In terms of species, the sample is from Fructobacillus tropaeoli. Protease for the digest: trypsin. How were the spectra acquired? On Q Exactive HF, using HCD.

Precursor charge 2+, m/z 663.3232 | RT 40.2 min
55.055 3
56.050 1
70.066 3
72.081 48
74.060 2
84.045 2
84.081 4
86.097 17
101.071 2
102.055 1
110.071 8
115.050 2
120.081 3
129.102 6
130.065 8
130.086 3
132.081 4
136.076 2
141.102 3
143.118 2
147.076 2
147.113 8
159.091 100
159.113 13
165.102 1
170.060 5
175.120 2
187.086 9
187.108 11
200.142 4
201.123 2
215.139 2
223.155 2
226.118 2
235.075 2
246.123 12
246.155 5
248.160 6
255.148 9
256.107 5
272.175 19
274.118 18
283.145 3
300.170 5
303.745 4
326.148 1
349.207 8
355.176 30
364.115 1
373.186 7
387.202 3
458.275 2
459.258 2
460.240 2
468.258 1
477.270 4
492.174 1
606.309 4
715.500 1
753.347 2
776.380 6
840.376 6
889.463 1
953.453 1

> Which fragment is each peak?
y(1)+ +K 147.113, y(2)+ +T 248.160, y(3)+ +T 349.207, y(4)+ +Q 477.270, y(5)+ +E 606.309, y(6)+ +M(ox) 753.347, y(7)+ +S 840.376, y(8)+ +L 953.453, b(2)+ +VS 187.108, b(3)+ +W 373.186, y(1)-H2O+ 129.102, y(1)-NH3+ 130.086, y(4)-H2O+ 459.258, y(4)-NH3+ 460.240, y(7)-CH4SO+ 776.380, y(8)-CH4SO+ 889.463, b(3)-H2O+ 355.176, b(4)-H2O+ 468.258, a(2)+ 159.113, int(LS) 201.123, int(SM(ox)) 235.075, int(SW-CO) 246.123, int(SW-H2O) 256.107, int(WL-CO) 272.175, int(SW) 274.118, int(WL) 300.170, int(SM(ox)E) 364.115, int(SWL) 387.202, int(SM(ox)EQ) 492.174, immonium V 72.081, immonium T 74.060, immonium E-H2O 84.045, immonium K-NH3 84.081, immonium L/I 86.097, immonium Q 101.071, immonium E 102.055, immonium W 159.091

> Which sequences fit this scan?
  VSWLSM(ox)EQTTK 0.99

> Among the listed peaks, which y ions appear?
y1, y2, y3, y4, y5, y6, y7 and y8.